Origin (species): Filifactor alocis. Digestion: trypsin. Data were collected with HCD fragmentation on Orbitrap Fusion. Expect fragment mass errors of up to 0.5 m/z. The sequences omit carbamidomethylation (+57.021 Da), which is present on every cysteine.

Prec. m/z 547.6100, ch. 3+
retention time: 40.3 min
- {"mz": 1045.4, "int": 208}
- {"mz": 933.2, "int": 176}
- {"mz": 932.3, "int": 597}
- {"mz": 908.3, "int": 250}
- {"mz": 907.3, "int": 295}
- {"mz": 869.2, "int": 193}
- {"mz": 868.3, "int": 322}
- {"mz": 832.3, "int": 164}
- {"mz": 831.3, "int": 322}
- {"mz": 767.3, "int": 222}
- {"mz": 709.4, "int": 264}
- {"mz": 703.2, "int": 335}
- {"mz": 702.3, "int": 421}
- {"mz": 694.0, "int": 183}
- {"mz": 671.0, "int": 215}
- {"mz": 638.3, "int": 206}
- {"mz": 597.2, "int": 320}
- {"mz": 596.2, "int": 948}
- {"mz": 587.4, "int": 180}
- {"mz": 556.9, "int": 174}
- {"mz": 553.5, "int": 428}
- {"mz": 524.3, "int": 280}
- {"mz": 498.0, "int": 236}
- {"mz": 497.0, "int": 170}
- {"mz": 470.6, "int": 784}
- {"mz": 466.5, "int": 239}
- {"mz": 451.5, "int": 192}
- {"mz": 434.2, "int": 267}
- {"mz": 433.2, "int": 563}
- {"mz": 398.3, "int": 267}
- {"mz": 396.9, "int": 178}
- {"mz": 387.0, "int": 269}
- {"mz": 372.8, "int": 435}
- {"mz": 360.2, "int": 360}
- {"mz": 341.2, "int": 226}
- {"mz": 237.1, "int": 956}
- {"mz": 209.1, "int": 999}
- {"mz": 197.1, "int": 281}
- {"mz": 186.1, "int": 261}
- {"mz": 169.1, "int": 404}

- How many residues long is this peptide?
  The peptide is 14 residues long.

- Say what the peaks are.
  209.1 is a(2), 237.1 is b(2), 341.2 is y(3), 396.9 is b(7)-H2O 2+, 433.2 is b(4), 466.5 is y(8) 2+, 470.6 is b(8) 2+, 587.4 is y(5), 596.2 is b(5), 597.2 is b(5) 13C, 694.0 is y(12)-H2O 2+, 702.3 is y(6), 709.4 is b(6), 831.3 is y(7), 832.3 is y(7) 13C, 932.3 is y(8), 933.2 is y(8) 13C, 1045.4 is y(9)

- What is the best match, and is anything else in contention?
  HVPVYLTEDM[+15.9949]VGHK
Posterior probability: 0.99